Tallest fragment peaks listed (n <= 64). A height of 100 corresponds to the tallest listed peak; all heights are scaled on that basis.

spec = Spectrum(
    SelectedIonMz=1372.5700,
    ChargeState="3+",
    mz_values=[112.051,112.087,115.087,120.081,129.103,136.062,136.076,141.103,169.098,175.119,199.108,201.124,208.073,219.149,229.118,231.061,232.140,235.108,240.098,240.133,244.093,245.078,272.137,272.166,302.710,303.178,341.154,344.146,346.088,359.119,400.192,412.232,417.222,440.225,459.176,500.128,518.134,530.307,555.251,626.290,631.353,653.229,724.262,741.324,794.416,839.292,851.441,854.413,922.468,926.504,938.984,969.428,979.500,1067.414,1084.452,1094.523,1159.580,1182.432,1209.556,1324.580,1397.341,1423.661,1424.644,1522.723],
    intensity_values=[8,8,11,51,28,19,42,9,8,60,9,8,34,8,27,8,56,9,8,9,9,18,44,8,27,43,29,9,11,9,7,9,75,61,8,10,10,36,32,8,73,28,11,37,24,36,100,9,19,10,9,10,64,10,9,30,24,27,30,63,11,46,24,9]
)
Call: RDS[Phospho]VDADLDDLLDENYGDDDDFVVDDDGAGYTLNAGR
Chance of being right: 0.99
Close rivals: none found
Modifications: phosphorylation on S3 | Monoisotopic mass: 4114.6713 Da | Precursor mass error: +4.1 ppm | Source protein: Chromosome segregation protein (mus-27, Q1K8G8) | Residues: 350-386 | Taxon: Neurospora crassa
Assignments: 112.087 = immonium R-NH3, 120.081 = immonium F, 136.076 = immonium Y, 175.119 = y1, 201.124 = internal DL-CO, 229.118 = internal DL, 231.061 = internal DD, 232.140 = y2, 244.093 = internal EN, 245.078 = internal DE, 272.137 = b2, 303.178 = y3, 341.154 = b3-H3PO4, 344.146 = internal DLD, 346.088 = internal DDD, 359.119 = internal DEN, 400.192 = y4-NH3, 417.222 = y4, 440.225 = b4-H3PO4, 459.176 = internal DLDD, 530.307 = y5, 555.251 = b5-H3PO4, 626.290 = b6-H3PO4, 631.353 = y6, 653.229 = b5, 724.262 = b6, 741.324 = b7-H3PO4, 794.416 = y7, 839.292 = b7, 851.441 = y8, 854.413 = b8-H3PO4, 922.468 = y9, 969.428 = b9-H3PO4, 979.500 = y10, 1067.414 = b9, 1084.452 = b10-H3PO4, 1094.523 = y11, 1182.432 = b10, 1209.556 = y12, 1324.580 = y13, 1423.661 = y14, 1522.723 = y15

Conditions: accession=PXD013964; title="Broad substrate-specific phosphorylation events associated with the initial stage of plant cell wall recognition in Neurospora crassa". Species sampled: Neurospora crassa. Recorded for this sample: strain: FGSC 2489; genotype: wild type; medium: Vogel's salts, pre-grown on 2% sucrose; treatment: D-galacturonic acid + L-rhamnose; dose: 1 mM each; time: 2 minute; extract: IMAC phosphopeptide enrichment. The digestion used trypsin. What were the spectra measured on? Q Exactive.